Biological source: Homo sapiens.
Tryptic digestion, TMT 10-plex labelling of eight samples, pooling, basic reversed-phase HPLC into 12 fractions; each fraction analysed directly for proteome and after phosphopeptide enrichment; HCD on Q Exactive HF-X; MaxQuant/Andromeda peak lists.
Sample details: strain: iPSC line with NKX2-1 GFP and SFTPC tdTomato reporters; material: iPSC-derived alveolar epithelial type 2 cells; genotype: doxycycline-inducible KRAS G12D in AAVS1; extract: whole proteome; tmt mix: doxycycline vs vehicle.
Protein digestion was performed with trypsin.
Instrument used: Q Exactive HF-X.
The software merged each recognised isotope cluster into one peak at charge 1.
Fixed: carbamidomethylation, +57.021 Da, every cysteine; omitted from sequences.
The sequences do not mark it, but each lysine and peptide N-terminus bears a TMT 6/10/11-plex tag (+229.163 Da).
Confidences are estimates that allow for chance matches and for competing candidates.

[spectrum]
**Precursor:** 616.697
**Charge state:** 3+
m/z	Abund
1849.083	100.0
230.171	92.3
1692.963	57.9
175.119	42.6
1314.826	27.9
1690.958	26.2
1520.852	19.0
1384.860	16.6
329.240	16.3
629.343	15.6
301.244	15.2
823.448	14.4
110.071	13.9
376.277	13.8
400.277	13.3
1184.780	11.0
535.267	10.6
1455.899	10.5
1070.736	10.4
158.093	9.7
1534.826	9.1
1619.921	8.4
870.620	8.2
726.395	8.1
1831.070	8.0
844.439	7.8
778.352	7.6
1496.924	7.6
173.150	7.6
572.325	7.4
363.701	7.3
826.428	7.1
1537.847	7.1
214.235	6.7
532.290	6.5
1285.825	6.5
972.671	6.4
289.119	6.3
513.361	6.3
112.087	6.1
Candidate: VAIKTVNEAASMR, high, 99%
Theoretical neutral mass: 1847.0704 Da | Explained intensity: 41% | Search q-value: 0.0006 | Source protein: Insulin-like growth factor 1 receptor (IGF1R, P08069) | Position in protein: 1030-1042 | Species: Homo sapiens | Observed mass: 1847.069 Da
Peaks accounted for:
R-17 immonium	112.087
y1-17	158.093
y1	175.119
intact tag	230.171
a1	301.244
b1	329.240
b2	400.277
b3	513.361
y5	535.267
y7	778.352
b4	870.620
b6	1070.736
b7	1184.780
b9	1384.860
b10	1455.899